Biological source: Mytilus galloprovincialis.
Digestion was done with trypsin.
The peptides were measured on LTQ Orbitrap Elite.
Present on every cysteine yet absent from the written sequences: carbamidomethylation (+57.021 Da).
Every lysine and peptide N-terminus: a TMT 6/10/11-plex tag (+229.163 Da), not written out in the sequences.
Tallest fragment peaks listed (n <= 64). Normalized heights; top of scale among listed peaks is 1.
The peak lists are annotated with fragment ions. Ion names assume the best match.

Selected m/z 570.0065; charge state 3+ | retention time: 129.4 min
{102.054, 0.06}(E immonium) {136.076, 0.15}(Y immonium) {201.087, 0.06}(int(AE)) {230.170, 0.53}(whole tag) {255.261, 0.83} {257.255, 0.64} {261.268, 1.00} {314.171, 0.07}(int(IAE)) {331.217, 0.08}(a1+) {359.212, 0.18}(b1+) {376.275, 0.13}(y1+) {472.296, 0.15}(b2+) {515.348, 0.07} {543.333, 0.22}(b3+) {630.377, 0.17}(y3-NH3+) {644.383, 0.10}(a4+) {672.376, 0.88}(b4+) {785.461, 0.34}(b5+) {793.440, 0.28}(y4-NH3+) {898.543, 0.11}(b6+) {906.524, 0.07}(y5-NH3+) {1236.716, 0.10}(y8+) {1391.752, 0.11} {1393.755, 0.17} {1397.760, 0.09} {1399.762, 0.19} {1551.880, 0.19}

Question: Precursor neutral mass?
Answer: 1706.998 Da. Working: subtract the proton mass 1.00728 from the m/z, then multiply by 3.

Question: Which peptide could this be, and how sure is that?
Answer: EIAEILYDRK
Assignment confidence: high, 99%

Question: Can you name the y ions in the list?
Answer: y1 and y8.

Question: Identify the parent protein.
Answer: Shell nacre collagen-like protein 1 (A0A0K0PUP6), residues 101 to 110 (other genes whose proteins hold it: 2).

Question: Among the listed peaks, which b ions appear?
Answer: b1, b2, b3, b4, b5 and b6.

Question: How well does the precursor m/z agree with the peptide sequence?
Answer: Referenced to the computed m/z of 570.0064, the error is +0.2 ppm.